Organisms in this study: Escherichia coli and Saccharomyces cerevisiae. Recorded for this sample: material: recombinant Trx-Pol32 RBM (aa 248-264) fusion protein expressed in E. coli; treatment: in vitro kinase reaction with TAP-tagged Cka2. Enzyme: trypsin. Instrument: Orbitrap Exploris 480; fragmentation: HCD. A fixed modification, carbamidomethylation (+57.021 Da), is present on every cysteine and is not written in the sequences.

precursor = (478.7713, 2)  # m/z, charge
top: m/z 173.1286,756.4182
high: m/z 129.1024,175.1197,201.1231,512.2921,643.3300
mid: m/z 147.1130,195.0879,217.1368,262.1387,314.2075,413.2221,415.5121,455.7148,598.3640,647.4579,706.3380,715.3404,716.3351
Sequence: TVLMVTHR
How sure: 99%
Calculated monoisotopic mass: 955.5273 Da | Precursor mass error: +0.8 ppm | From protein: Glutathione/L-cysteine transport system ATP-binding/permease protein CydC (cydC, P23886) | Protein positions: 525-532 | Protein's organism: Escherichia coli | Neutral mass: 955.528 Da
Peaks accounted for: 173.1286 a2 | 756.4182 y6 | 201.1231 b2 | 512.2921 y4 | 643.3300 y5 | 175.1197 y1 | 314.2075 b3 | 413.2221 y3